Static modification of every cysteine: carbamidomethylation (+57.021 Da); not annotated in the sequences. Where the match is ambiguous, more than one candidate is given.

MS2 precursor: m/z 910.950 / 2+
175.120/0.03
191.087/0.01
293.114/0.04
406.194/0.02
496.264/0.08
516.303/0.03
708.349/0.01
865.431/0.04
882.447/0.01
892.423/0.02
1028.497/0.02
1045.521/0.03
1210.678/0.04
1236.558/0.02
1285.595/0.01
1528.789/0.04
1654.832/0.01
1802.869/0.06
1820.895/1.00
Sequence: YEIIQEYPGPDANRR (0.90)
Mods: none | Elemental formula: C80H121N23O26 | Share of listed intensity explained: 83% | From protein: Aminodeoxyfutalosine synthase (mqnE1, A0ABY3Z389) | Residues: 370-384 | Organism: Streptomyces rimosus
Explained peaks: y1 (175.120), b2 (293.114), b3 (406.194), y4 (516.303), y12²⁺ (708.349), y8-NH3 (865.431), y8 (882.447), y9-NH3 (1028.497), y9 (1045.521), y11-NH3 (1285.595), y13 (1528.789), p (1820.895)

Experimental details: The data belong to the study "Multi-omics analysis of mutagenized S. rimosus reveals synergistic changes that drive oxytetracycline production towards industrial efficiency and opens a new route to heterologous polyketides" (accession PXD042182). Derived from Streptomyces rimosus subsp. rimosus. Conditions of this sample: material: cells. Digest: trypsin. Recorded on Q Exactive HF. Where isotope peaks gave a fragment's charge, it was converted to its singly charged m/z.